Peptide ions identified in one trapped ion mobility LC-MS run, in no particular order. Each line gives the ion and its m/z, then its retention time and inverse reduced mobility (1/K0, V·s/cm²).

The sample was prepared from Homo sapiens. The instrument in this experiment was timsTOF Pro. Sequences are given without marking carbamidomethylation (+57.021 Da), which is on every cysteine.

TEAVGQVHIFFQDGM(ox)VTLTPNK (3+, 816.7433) RT 72.5 min; 1/K0 = 0.972
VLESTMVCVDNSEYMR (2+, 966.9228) RT 59.2 min; 1/K0 = 1.140
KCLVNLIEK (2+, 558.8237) RT 40.4 min; 1/K0 = 0.902
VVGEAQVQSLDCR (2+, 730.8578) RT 41.4 min; 1/K0 = 0.997
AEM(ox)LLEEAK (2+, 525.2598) RT 32.7 min; 1/K0 = 0.862
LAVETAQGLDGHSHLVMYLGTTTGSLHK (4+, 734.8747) RT 61.8 min; 1/K0 = 0.969
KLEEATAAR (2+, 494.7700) RT 18.0 min; 1/K0 = 0.831
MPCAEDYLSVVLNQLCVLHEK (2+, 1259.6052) RT 104.0 min; 1/K0 = 1.321
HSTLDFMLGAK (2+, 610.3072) RT 54.4 min; 1/K0 = 0.919
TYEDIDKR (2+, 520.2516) RT 17.8 min; 1/K0 = 0.854
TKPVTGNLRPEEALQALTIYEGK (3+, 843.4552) RT 70.4 min; 1/K0 = 0.979
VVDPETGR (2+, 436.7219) RT 18.1 min; 1/K0 = 0.773
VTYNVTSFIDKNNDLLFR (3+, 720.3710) RT 80.9 min; 1/K0 = 0.918
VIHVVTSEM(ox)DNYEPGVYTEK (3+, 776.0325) RT 47.8 min; 1/K0 = 0.962
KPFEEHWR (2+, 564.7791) RT 22.3 min; 1/K0 = 0.887
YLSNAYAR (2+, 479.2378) RT 25.8 min; 1/K0 = 0.839
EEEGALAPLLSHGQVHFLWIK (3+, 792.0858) RT 86.7 min; 1/K0 = 1.046
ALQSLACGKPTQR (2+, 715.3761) RT 25.6 min; 1/K0 = 1.015
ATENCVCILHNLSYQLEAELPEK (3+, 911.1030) RT 85.1 min; 1/K0 = 0.989
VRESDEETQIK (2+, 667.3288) RT 17.2 min; 1/K0 = 0.951
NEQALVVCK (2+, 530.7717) RT 28.6 min; 1/K0 = 0.862
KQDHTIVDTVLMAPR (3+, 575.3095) RT 52.3 min; 1/K0 = 0.849